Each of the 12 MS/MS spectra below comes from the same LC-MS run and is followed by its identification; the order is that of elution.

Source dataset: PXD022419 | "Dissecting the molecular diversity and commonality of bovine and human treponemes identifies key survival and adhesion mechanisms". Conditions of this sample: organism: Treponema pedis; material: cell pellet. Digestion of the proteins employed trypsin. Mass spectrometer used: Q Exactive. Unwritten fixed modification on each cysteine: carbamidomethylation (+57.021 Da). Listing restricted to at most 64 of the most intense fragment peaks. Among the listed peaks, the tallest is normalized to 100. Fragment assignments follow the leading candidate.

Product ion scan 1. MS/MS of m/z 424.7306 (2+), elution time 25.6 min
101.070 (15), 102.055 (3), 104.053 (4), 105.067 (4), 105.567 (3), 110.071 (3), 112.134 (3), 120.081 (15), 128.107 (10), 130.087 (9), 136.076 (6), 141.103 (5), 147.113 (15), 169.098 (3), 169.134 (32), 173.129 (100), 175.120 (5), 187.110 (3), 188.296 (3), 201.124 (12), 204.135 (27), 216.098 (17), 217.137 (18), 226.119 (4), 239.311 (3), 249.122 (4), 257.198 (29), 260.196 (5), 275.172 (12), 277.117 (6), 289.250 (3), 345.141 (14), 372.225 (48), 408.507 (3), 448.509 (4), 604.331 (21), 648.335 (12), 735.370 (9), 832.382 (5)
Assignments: 147.113 y1, 204.135 y2, 275.172 y3, 372.225 y4, 648.335 y6, 201.124 b2, 130.087 y1-NH3, 187.110 y2-NH3, 173.129 a2, 141.103 PA-CO internal, 169.098 PA internal, 226.119 PAG internal, 249.122 FE-CO internal, 277.117 FE internal, 102.055 immonium E, 120.081 immonium F
Call: TVFEPAGK, high
Error: +3.2 ppm
Cleavages seen: 5 of 7

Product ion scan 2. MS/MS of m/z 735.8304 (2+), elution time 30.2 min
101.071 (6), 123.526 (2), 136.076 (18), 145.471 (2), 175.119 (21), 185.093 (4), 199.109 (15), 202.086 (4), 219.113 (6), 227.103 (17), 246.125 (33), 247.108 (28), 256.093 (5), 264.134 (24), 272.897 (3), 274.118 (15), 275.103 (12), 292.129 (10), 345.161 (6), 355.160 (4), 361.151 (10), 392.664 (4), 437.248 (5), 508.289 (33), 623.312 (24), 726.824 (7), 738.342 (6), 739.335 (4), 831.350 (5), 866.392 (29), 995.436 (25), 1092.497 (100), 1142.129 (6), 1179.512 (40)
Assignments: 175.119 y1, 437.248 y3, 508.289 y4, 623.312 y5, 738.342 y6, 866.392 y7, 995.436 y8, 1092.497 y9, 1179.512 y10, 292.129 b2, 274.118 b2-H2O, 275.103 b2-NH3, 361.151 b3-H2O, 101.071 a1, 264.134 a2, 726.824 prec-H2O 2+, 185.093 SP internal, 199.109 PE-CO internal, 227.103 PE internal, 355.160 PEQ internal, 136.076 immonium Y
Call: QYSPEQDDAYVR, high
Error: +2.7 ppm
Cleavages seen: 9 of 11
From protein: Probable ATP-binding protein YbiT (TPE_1944, S6A0Y1)

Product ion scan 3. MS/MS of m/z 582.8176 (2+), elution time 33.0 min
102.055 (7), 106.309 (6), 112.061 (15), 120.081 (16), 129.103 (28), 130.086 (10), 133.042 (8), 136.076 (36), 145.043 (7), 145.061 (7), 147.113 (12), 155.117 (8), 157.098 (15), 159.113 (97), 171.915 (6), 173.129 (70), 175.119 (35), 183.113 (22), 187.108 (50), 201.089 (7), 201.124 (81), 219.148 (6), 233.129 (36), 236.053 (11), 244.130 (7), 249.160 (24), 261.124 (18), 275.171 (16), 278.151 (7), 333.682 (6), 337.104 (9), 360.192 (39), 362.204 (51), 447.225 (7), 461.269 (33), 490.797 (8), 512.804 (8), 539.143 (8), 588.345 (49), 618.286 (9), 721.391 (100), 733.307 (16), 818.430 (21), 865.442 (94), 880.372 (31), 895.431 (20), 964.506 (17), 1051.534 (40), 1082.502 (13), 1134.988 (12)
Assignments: 147.113 y1, 275.171 y3, 362.204 y4, 461.269 y5, 721.391 y7, 865.442 y9, 964.506 y10, 1051.534 y11, 201.124 b2, 129.103 y1-H2O, 130.086 y1-NH3, 183.113 b2-H2O, 173.129 a2, 145.061 GS internal, 157.098 VG internal, 159.113 SV-CO internal, 187.108 SV internal, 233.129 PY-CO internal, 244.130 SVG internal, 261.124 PY internal, 360.192 PYV internal, 447.225 SPYV internal, 136.076 immonium Y
Call: ISVGSPYVSGAK, high
Error: +1.7 ppm
Cleavages seen: 8 of 11
From protein: Large ribosomal subunit protein bL21 (rplU, S6A2S2)

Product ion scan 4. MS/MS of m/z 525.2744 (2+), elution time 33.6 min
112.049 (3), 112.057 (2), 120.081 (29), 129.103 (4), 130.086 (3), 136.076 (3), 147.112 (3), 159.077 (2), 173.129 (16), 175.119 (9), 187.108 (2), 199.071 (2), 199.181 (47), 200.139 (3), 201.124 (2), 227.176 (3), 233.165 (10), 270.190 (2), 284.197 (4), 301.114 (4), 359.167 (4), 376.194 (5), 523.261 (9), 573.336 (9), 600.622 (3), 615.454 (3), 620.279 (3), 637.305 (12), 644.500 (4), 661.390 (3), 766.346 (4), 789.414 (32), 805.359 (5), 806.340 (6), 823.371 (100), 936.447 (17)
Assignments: 175.119 y1, 376.194 y4, 523.261 y5, 637.305 y6, 766.346 y7, 823.371 y8, 936.447 y9, 227.176 b2, 284.197 b3, 359.167 y4-NH3, 620.279 y6-NH3, 805.359 y8-H2O, 806.340 y8-NH3, 199.181 a2, 301.114 GEN internal, 120.081 immonium F
Call: IIGENFGGSR, high
Error: +3.9 ppm
Cleavages seen: 7 of 9
From protein: Transglutaminase (TPE_0769, S5ZT21)

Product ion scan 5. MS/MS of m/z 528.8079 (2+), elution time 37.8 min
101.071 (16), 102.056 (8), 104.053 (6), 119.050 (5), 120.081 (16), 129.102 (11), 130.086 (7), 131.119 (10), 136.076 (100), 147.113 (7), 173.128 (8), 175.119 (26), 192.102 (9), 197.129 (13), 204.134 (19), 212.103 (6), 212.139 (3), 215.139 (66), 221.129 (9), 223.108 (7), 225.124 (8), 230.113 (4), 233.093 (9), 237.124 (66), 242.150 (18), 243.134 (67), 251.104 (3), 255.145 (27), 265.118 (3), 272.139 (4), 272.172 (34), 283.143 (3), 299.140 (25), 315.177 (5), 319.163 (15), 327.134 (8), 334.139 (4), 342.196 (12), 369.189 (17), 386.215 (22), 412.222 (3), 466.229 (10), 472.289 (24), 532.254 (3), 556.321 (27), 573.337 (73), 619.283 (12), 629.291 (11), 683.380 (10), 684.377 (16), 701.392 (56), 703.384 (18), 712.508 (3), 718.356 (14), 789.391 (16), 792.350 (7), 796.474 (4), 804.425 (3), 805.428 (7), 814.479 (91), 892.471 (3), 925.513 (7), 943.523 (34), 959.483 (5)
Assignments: 175.119 y1, 272.172 y2, 472.289 y4, 573.337 y5, 701.392 y6, 814.479 y7, 943.523 y8, 243.134 b2, 255.145 y2-NH3, 683.380 y6-H2O, 342.196 y6-H2O 2+, 796.474 y7-H2O, 925.513 y8-H2O, 225.124 b2-H2O, 215.139 a2, 212.103 QT-H2O internal, 230.113 QT internal, 242.150 LQ internal, 101.071 immonium Q, 102.056 immonium E
Call: IELQTSIPR, high
Error: +3.5 ppm
Cleavages seen: 7 of 8
From protein: Elongation factor G (TPE_1984, S6A120)

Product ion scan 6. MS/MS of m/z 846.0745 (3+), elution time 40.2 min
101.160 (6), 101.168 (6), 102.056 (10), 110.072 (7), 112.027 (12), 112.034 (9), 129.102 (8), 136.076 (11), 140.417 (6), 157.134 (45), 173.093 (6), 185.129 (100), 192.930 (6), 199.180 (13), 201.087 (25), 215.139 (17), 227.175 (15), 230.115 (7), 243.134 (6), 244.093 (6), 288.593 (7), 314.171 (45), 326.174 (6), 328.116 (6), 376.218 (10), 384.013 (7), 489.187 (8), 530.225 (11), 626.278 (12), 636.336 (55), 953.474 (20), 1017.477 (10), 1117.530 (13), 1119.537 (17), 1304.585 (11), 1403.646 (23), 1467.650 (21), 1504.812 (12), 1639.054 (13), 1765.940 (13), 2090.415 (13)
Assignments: 376.218 y3, 636.336 y5, 1017.477 y8, 1304.585 y11, 1467.650 y12, 185.129 b2, 314.171 b3, 129.102 y1-H2O, 157.134 a2, 173.093 AE-CO internal, 201.087 AE internal, 215.139 EL-CO internal, 230.115 TQ internal, 243.134 EL internal, 244.093 NE internal, 102.056 immonium E, 110.072 immonium H, 136.076 immonium Y
Call: IAELGTNEQIYGTEPM[+15.9949]HPYTQK, fairly high
Error: +2.6 ppm
Cleavages seen: 7 of 21
From protein: Oligopeptide/dipeptide ABC transporter ATP-binding protein (TPE_2511, S6A1Y3)

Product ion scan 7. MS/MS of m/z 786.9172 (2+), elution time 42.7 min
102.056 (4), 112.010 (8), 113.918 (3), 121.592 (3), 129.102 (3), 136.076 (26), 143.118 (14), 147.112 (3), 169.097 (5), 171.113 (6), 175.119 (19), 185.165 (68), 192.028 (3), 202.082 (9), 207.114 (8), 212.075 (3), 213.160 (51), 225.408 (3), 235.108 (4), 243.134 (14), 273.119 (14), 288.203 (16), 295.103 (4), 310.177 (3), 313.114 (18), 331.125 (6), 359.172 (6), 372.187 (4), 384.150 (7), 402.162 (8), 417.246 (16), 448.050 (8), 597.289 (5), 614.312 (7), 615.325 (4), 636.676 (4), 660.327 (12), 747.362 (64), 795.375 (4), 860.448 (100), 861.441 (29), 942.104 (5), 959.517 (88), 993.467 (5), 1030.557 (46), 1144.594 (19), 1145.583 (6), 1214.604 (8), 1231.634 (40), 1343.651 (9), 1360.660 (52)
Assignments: 175.119 y1, 288.203 y2, 417.246 y3, 660.327 y5, 747.362 y6, 860.448 y7, 959.517 y8, 1030.557 y9, 1144.594 y10, 1231.634 y11, 1360.660 y12, 213.160 b2, 614.312 b6, 1214.604 y11-NH3, 1343.651 y12-NH3, 597.289 b6-NH3, 185.165 a2, 143.118 AV-CO internal, 171.113 AV internal, 202.082 SN internal, 243.134 LE internal, 273.119 SNA internal, 313.114 ESN-H2O internal, 331.125 ESN internal, 372.187 SNAV internal, 402.162 ESNA internal, 102.056 immonium E
Call: VLESNAVLSQDELR, high
Error: +2.8 ppm
Cleavages seen: 11 of 13
From protein: Neutral zinc metallopeptidase (TPE_1893, S5ZP14)

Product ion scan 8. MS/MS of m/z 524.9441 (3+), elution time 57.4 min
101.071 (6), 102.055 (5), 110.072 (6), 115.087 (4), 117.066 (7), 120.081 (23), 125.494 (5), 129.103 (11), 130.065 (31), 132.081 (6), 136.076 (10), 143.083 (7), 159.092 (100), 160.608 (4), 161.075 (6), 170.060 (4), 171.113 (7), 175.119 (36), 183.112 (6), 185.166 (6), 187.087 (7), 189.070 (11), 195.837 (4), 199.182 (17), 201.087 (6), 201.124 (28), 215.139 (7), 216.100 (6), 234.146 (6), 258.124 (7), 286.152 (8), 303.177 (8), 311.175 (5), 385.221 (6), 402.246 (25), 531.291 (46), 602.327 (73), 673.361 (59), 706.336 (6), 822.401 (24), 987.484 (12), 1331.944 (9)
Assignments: 175.119 y1, 303.177 y2, 402.246 y3, 531.291 y4, 602.327 y5, 673.361 y6, 987.484 y9, 286.152 y2-NH3, 385.221 y3-NH3, 117.066 a2, 115.087 AA-CO internal, 143.083 AA internal, 171.113 LG internal, 201.087 AE internal, 215.139 TL internal, 216.100 NT internal, 258.124 AW internal, 101.071 immonium Q, 102.055 immonium E, 159.092 immonium W
Call: GSNTLLGAWAAEVQR, high
Error: +3.1 ppm
Cleavages seen: 7 of 14
From protein: 5'-nucleotidase (TPE_0395, S6A2R0)

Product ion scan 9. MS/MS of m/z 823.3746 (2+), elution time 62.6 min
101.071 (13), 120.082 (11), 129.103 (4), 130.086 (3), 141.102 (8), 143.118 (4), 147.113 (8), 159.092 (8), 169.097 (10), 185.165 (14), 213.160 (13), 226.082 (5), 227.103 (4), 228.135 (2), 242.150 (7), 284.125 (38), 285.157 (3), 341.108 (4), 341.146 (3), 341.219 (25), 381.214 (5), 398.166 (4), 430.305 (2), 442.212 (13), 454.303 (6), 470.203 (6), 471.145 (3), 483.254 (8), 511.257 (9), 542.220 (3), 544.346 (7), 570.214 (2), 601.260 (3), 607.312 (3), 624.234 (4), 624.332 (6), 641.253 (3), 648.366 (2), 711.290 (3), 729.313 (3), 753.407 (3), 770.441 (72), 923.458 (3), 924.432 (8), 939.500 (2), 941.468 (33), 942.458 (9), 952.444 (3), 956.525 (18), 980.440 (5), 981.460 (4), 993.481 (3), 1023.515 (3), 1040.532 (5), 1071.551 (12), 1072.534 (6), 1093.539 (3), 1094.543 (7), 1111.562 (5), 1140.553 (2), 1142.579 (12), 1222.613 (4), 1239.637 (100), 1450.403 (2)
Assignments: 147.113 y1, 381.214 y3, 648.366 y6, 993.481 y9, 1140.553 y10, 129.103 y1-H2O, 130.086 y1-NH3, 226.082 b2-H2O, 341.108 b3-H2O, 120.082 immonium F
Call: ENDFFDETGPLFSK, fairly high
Error: +2.4 ppm
Cleavages seen: 5 of 13
From protein: Oligoendopeptidase F (TPE_0617, S5ZYI4)

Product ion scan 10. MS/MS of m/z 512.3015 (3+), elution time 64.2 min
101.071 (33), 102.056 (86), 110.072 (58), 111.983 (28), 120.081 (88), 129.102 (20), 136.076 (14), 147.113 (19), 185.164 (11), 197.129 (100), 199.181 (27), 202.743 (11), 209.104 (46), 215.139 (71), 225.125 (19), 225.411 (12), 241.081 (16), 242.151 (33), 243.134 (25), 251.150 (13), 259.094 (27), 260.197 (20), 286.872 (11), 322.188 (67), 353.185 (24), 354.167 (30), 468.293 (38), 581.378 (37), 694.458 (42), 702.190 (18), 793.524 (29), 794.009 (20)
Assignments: 147.113 y1, 260.197 y2, 468.293 y4, 581.378 y5, 694.458 y6, 793.524 y7, 243.134 b2, 129.102 y1-H2O, 225.125 b2-H2O, 354.167 b3-H2O, 102.056 a1, 215.139 a2, 209.104 AH internal, 241.081 EE-H2O internal, 242.151 LQ internal, 251.150 HL internal, 259.094 EE internal, 322.188 IAH internal, 101.071 immonium Q, 110.072 immonium H
Call: ELEELQVLIAHLK, high
Error: +3.9 ppm
Cleavages seen: 7 of 12
From protein: DNA gyrase subunit A (gyrA, S6A2K5)

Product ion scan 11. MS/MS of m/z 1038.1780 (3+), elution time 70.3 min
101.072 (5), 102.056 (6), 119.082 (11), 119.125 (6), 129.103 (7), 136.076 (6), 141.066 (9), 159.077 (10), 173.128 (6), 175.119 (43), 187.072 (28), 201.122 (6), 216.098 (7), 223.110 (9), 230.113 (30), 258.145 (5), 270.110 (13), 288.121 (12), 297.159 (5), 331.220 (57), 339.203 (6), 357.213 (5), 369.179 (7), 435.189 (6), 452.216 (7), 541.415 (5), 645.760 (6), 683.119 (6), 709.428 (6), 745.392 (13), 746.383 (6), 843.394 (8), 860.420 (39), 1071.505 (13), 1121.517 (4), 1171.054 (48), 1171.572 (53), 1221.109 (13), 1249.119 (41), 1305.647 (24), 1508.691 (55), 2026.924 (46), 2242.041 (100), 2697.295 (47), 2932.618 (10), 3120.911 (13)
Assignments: 175.119 y1, 331.220 y2, 745.392 y6, 860.420 y7, 1508.691 y12, 2242.041 y19, 1121.517 y19 2+, 1171.054 y20 2+, 1249.119 y22 2+, 1305.647 y23 2+, 2697.295 y24, 187.072 b2, 288.121 b3, 843.394 y7-NH3, 270.110 b3-H2O, 159.077 a2, 173.128 SL-CO internal, 201.122 SL internal, 216.098 QS internal, 230.113 TQ internal, 258.145 SLG internal, 357.213 SLGV internal, 101.072 immonium Q, 102.056 immonium E, 136.076 immonium Y
Call: GETQSLGVVTIGTVFDEQIYDDIEGDRR, fairly high
Error: +4.0 ppm
Cleavages seen: 12 of 27
From protein: Polyribonucleotide nucleotidyltransferase (pnp, S6A3D1)

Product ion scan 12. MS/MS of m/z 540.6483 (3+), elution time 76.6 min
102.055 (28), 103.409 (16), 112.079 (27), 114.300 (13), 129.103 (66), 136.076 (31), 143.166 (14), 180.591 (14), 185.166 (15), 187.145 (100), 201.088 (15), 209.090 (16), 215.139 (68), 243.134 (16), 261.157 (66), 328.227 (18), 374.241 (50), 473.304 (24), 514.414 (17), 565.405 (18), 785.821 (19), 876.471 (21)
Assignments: 261.157 y2, 374.241 y3, 473.304 y4, 215.139 b2, 328.227 b3, 129.103 y1-H2O, 187.145 a2, 201.088 EA internal, 243.134 IE internal, 102.055 immonium E, 136.076 immonium Y
Call: TLIEYTIEALVLNK, fairly high
Error: +3.0 ppm
Cleavages seen: 5 of 13
From protein: Aminotransferase (TPE_1960, S6A8U4)